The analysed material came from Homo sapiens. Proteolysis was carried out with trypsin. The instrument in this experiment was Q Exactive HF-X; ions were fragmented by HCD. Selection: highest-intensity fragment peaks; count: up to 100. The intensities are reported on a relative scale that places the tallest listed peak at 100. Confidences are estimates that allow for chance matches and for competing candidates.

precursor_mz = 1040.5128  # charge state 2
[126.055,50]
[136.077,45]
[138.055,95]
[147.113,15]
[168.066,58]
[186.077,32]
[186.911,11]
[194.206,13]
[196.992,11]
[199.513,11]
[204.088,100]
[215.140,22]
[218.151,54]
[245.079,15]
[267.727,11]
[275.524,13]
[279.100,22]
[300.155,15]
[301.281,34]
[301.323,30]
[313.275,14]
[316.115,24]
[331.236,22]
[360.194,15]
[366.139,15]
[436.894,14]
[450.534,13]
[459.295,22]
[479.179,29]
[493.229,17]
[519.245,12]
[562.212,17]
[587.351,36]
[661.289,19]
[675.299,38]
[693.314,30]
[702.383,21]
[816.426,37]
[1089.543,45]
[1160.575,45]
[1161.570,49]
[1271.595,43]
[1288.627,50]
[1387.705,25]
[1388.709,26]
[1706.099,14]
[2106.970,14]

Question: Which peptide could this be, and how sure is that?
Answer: LTYDEAVQAC(+57.02)LNDGAQIAK (99%)

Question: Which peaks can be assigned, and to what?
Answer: 136.077 -> Y immonium, 147.113 -> y1, 215.140 -> b2, 218.151 -> y2, 245.079 -> internal DE, 279.100 -> internal YD, 300.155 -> internal EAV, 316.115 -> internal DEA, 331.236 -> y3, 360.194 -> b3-H2O, 459.295 -> y4, 479.179 -> internal YDEA, 493.229 -> b4, 587.351 -> y6, 675.299 -> b6-H2O, 693.314 -> b6, 702.383 -> y7, 816.426 -> y8, 1089.543 -> y10, 1160.575 -> y11, 1161.570 -> y11+i, 1271.595 -> y12-NH3, 1288.627 -> y12, 1387.705 -> y13, 1388.709 -> y13+i